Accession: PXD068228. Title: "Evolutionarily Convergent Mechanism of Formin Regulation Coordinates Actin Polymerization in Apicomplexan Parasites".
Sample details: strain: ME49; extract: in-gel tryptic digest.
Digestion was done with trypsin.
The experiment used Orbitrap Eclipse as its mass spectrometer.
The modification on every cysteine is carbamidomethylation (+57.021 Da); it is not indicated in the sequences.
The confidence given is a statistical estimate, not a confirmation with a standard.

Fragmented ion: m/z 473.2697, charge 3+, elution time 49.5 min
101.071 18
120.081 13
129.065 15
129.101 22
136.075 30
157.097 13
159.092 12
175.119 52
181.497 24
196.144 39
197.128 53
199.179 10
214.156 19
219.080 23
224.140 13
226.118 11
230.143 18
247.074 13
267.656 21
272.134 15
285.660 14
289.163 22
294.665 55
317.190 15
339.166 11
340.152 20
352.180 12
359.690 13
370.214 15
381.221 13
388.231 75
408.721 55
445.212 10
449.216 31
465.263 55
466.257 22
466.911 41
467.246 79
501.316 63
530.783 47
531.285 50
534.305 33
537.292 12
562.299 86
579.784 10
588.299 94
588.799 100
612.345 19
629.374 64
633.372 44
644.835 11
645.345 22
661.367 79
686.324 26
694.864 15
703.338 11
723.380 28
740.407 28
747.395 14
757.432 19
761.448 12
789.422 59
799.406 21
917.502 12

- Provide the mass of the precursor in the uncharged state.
  Neutral mass: 1416.787 Da; formula: (m/z − 1.00728) × 3.

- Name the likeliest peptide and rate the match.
  YRELVQQLVNR
Conf.: 99%

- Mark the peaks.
  101.071 is Q immonium, 136.075 is Y immonium, 175.119 is y1, 272.134 is y2-17, 289.163 is y2, 388.231 is y3, 449.216 is b3, 501.316 is y4, 534.305 is a4, 562.299 is b4, 612.345 is y5-17, 629.374 is y5, 633.372 is a5, 661.367 is b5, 740.407 is y6-17, 757.432 is y6, 789.422 is b6

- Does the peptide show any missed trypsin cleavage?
  1, C-terminal to R2.

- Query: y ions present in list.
  y1, y2, y3, y4, y5 and y6.

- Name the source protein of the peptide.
  Uncharacterized protein (TGME49_237180, S8ET73), residues 99 to 109.